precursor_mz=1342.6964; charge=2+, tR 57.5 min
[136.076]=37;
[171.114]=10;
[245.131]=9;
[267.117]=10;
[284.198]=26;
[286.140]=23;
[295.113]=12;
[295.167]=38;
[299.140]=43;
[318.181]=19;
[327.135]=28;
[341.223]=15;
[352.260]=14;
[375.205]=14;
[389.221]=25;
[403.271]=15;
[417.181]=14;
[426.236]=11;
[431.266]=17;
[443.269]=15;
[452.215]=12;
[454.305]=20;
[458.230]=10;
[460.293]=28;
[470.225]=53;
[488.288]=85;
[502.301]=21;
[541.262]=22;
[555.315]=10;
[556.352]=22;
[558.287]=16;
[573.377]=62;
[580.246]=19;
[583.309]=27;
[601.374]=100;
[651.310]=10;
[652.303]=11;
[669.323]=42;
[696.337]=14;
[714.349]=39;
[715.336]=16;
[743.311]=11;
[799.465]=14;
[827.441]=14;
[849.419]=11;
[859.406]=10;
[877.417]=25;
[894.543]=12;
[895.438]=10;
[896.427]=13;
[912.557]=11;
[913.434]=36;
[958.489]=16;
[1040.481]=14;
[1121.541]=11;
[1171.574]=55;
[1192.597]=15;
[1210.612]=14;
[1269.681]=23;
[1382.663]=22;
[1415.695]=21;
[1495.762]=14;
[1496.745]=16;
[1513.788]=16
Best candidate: AVLFGIPTINDQPFPSIGDLMYYL 90%
PTMs: none | Mass error: +6.5 ppm | Matched intensity: 53% | Bond coverage: 10 of 23 | Precursor neutral mass: 2683.378 Da | Residues whose order the peaks leave open: A1-V2, P7-I9, N10-Q12, P13-F14, P15-M21, Y23-L24
Annotated peaks:
[136.076]=37 Y immonium;
[171.114]=10 b2;
[245.131]=9 none;
[267.117]=10 none;
[284.198]=26 b3;
[286.140]=23 internal IGD;
[295.113]=12 none;
[295.167]=38 y2;
[299.140]=43 none;
[318.181]=19 internal LFG;
[327.135]=28 none;
[341.223]=15 none;
[352.260]=14 none;
[375.205]=14 none;
[389.221]=25 none;
[403.271]=15 a4;
[417.181]=14 internal GDLM;
[426.236]=11 internal PTIN;
[431.266]=17 b4;
[443.269]=15 none;
[452.215]=12 none;
[454.305]=20 none;
[458.230]=10 y3;
[460.293]=28 a5;
[470.225]=53 internal PSIGD;
[488.288]=85 b5;
[502.301]=21 none;
[541.262]=22 internal PTIND;
[555.315]=10 none;
[556.352]=22 none;
[558.287]=16 none;
[573.377]=62 a6;
[580.246]=19 none;
[583.309]=27 internal PSIGDL;
[601.374]=100 b6;
[651.310]=10 none;
[652.303]=11 none;
[669.323]=42 internal PTINDQ;
[696.337]=14 none;
[714.349]=39 none;
[715.336]=16 none;
[743.311]=11 none;
[799.465]=14 none;
[827.441]=14 none;
[849.419]=11 none;
[859.406]=10 none;
[877.417]=25 none;
[894.543]=12 b9-H2O;
[895.438]=10 none;
[896.427]=13 none;
[912.557]=11 b9;
[913.434]=36 none;
[958.489]=16 none;
[1040.481]=14 none;
[1121.541]=11 none;
[1171.574]=55 y10;
[1192.597]=15 none;
[1210.612]=14 none;
[1269.681]=23 b12;
[1382.663]=22 none;
[1415.695]=21 y12;
[1495.762]=14 none;
[1496.745]=16 none;
[1513.788]=16 none

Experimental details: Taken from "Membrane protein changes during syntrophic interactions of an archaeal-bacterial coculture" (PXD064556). The study's record names Nitratidesulfovibrio vulgaris str. Hildenborough and Methanococcus maripaludis S2. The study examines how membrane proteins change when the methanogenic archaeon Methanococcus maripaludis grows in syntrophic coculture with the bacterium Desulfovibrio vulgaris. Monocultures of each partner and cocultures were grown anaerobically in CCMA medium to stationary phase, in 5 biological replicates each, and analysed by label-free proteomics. Experimental condition: treatment: monoculture; material: whole cells; medium: CCMA medium, anaerobic, 37 °C; time: stationary phase. The sample was digested using trypsin. Note that the data were acquired on Orbitrap Exploris 480 with HCD fragmentation.